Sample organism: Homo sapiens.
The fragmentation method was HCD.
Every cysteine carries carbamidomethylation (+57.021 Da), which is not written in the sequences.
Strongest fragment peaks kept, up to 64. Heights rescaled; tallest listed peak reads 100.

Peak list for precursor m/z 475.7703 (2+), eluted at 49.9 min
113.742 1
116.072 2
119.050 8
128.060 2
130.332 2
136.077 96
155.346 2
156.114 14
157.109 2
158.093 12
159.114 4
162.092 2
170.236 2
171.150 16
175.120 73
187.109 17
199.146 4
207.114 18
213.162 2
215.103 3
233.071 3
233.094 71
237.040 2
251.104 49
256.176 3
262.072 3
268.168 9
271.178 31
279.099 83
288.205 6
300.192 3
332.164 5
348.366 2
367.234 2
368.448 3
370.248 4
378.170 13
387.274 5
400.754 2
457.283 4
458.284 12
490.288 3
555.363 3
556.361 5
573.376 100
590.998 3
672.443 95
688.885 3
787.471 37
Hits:
1. YDVVSVLR, 99%
Mods: none | Formula: C43H71N11O13 | Bonds covered: 6 of 7 | Source protein: ICOS ligand (ICOSLG, O75144) | Residues: 197-204
Peak labels:
113.742 1 ?
116.072 2 ?
119.050 8 ?
128.060 2 ?
130.332 2 ?
136.077 96 immonium Y
155.346 2 ?
156.114 14 ?
157.109 2 y1-H2O
158.093 12 y1-NH3
159.114 4 VS-CO internal
162.092 2 ?
170.236 2 ?
171.150 16 VV-CO internal
175.120 73 y1
187.109 17 VS internal
199.146 4 VV internal
207.114 18 ?
213.162 2 VL internal
215.103 3 DV internal
233.071 3 ?
233.094 71 ?
237.040 2 ?
251.104 49 a2
256.176 3 ?
262.072 3 ?
268.168 9 ?
271.178 31 y2-NH3
279.099 83 b2
288.205 6 y2
300.192 3 SVL internal
332.164 5 ?
348.366 2 ?
367.234 2 ?
368.448 3 ?
370.248 4 y3-NH3
378.170 13 b3
387.274 5 y3
400.754 2 ?
457.283 4 y4-NH3
458.284 12 ?
490.288 3 ?
555.363 3 y5-H2O
556.361 5 ?
573.376 100 y5
590.998 3 ?
672.443 95 y6
688.885 3 ?
787.471 37 y7